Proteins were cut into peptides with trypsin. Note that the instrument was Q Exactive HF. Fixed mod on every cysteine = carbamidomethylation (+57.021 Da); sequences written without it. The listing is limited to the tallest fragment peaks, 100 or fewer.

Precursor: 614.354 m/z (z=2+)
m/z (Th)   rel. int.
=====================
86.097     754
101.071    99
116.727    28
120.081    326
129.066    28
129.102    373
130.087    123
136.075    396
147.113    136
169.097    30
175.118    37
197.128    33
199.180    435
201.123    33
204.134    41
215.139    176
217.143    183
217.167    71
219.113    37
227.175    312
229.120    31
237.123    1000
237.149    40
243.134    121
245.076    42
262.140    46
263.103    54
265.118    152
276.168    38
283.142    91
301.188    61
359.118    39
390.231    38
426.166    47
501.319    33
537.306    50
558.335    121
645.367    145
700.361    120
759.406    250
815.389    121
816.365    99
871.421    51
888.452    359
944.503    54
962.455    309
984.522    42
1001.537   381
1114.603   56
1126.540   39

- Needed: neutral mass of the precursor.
  1226.693 Da [(m/z − 1.00728) × 2].

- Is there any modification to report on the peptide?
  No modifications to list.

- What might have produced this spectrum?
  ILLENSGGIVGR [almost certain]

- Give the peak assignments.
  immonium L/I 86.097 | y1 175.118 | a2 199.180 | b2 227.175 | y5 501.319 | y6 558.335 | y7 645.367 | y8 759.406 | y9-NH3 871.421 | y9 888.452 | y10 1001.537

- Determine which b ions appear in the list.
  b2.

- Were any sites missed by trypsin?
  No site was missed.

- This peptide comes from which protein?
  phosphoenolpyruvate carboxykinase (ATP) (IGS65_001645, A0AAX1K3W5), residues 75 to 86.

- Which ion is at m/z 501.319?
  Identity of m/z 501.319: y5 - the last 5 residues (GIVGR), charge 1+.